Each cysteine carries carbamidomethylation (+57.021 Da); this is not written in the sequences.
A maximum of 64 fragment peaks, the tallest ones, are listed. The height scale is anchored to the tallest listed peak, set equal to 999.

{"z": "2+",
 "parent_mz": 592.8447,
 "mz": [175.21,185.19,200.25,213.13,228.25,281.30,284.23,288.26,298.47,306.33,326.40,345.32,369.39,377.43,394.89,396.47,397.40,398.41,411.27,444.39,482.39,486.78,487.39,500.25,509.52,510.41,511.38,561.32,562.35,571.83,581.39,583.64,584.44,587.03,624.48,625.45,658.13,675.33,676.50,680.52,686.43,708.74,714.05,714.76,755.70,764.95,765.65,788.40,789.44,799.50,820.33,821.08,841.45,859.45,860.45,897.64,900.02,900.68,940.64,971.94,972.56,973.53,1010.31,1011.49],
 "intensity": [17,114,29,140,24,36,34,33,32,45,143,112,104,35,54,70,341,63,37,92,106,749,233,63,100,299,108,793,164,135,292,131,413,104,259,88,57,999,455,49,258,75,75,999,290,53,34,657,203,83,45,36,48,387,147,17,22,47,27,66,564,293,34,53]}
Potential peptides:
1. VILAINPSAMR, 99%
Mods: none | Calculated mass: 1183.6747 Da | Cleavages seen: 7 of 10 | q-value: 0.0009 | Source protein: Sulfate adenylyltransferase (sat, B1XLP7) | Measured neutral mass: 1183.675 Da | Order taken from the database: V1-I2, P7-A9
Explained peaks: y1 (175.21), y2 (306.33), y5 (561.32), y5++ (281.30), y6 (675.33), y7 (788.40), y7++ (394.89), y8 (859.45), y9 (972.56), y9++ (486.78), b2 (213.13), b3 (326.40), b4 (397.40), b5 (510.41), b6 (624.48), y2-H2O (288.26), y8-H2O (841.45), a2 (185.19), a4 (369.39), a5 (482.39), b4 M+1 (398.41), b5 M+1 (511.38), y5 M+1 (562.35), b6 M+1 (625.45), y6 M+1 (676.50), y7 M+1 (789.44), y8 M+1 (860.45), y9 M+1 (973.53)

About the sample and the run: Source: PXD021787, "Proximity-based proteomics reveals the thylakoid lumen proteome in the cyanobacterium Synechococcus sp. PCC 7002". Species in the dataset: Synechococcus sp. and Picosynechococcus sp. PCC 7002. Sample details: strain: PCC 7002; material: cells; medium: A+ medium, 37 °C, continuous light; treatment: biotin-phenol 2.5 mM 30 min then H2O2 10 mM 1 min (APEX2 labelling); extract: streptavidin enrichment of biotinylated proteins, on-bead trypsin digest. enzyme=trypsin. Analysis was carried out on Q Exactive HF-X. Fragment masses are of low resolution, good to about 0.5 m/z.